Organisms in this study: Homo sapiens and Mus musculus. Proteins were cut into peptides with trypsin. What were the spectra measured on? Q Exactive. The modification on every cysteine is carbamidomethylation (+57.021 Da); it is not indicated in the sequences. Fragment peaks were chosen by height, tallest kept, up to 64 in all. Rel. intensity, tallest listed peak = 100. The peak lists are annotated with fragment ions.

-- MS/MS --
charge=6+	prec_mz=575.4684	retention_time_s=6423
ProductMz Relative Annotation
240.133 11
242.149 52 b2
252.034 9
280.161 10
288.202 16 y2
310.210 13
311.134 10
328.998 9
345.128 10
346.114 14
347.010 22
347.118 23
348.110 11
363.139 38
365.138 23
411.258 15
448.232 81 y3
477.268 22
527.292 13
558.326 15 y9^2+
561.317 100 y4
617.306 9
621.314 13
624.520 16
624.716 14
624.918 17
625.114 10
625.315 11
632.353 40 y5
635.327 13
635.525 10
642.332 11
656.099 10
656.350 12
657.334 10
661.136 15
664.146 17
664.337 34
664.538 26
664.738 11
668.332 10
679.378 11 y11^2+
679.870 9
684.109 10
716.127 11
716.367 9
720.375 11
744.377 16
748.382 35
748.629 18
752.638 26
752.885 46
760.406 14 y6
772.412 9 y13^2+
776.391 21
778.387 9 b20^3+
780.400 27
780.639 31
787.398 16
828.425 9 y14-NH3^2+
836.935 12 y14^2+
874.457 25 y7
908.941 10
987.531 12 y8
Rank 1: LQAQEEQHQEVQKAKEADIEKLNQALCLR
Assignment confidence: 90%
Alternative assignments: none in contention
Mods: only the fixed ones
Monoisotopic mass: 3446.7576 Da
Intensity explained: 33%
Backbone bonds with an ion: 12 of 28
Source protein: Sperm-associated antigen 5 (SPAG5, Q96R06)
Position in protein: 1009-1037
Measured neutral mass: 3446.767 Da
Order not shown by the fragments: L1-Q2, A3-K15, A17-D18, I19-E20, L28-R29